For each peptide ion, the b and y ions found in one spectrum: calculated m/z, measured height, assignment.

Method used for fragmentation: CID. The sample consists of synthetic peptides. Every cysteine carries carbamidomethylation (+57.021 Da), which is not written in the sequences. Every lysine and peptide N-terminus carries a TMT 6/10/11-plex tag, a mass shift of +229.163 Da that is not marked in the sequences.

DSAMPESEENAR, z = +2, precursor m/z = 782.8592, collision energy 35
246.156=3 [y2];345.197=30 [b1];360.199=12 [y3];432.229=17 [b2];466.209=1 [y8^2+];489.242=22 [y4]
503.266=53 [b3];531.730=1 [y9^2+];610.764=1 [y11^2+];618.284=4 [y5];634.307=91 [b4];705.316=48 [y6]
731.360=6 [b5];834.359=4 [y7];860.402=39 [b6];931.412=100 [y8];947.434=9 [b7];1062.452=26 [y9]
1076.477=25 [b8];1133.489=17 [y10];1205.519=16 [b9];1220.521=47 [y11];1319.562=7 [b10];1390.599=10 [b11]

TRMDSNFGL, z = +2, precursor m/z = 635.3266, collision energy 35
189.123=1 [y2];331.218=12 [b1];336.192=5 [y3];367.197=87 [b4^2+];410.713=5 [b5^2+];450.235=3 [y4]
467.734=30 [b6^2+];470.221=4 [y8^2+];487.319=5 [b2];537.267=4 [y5];541.269=48 [b7^2+];569.779=100 [b8^2+]
618.359=16 [b3];733.386=23 [b4];820.418=1 [b5];934.461=13 [b6];939.435=2 [y8];1081.530=4 [b7]
1138.551=3 [b8]

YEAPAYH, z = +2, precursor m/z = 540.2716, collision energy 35
156.077=13 [y1];319.140=15 [y2];390.177=2 [y3];393.234=3 [b1];487.230=11 [y4];522.276=15 [b2]
558.267=6 [y5];593.313=20 [b3];690.366=3 [b4];761.403=45 [b5];924.466=100 [b6]

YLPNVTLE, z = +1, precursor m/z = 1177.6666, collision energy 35
393.234=8 [b1];506.318=21 [b2];672.356=53 [y6];717.413=8 [b4];785.440=100 [y7];816.482=19 [b5]
917.529=18 [b6];1030.613=21 [b7]

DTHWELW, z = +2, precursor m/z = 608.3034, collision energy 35
205.097=3 [y1];318.181=7 [y2];345.197=5 [b1];385.195=9 [b4^2+];385.685=1 [y5^2+];436.208=6 [y6^2+]
446.245=1 [b2];447.224=1 [y3];449.716=54 [b5^2+];506.258=100 [b6^2+];583.304=18 [b3];633.303=3 [y4]
769.383=8 [b4];770.362=14 [y5];871.410=1 [y6];898.426=14 [b5];1011.510=1 [b6]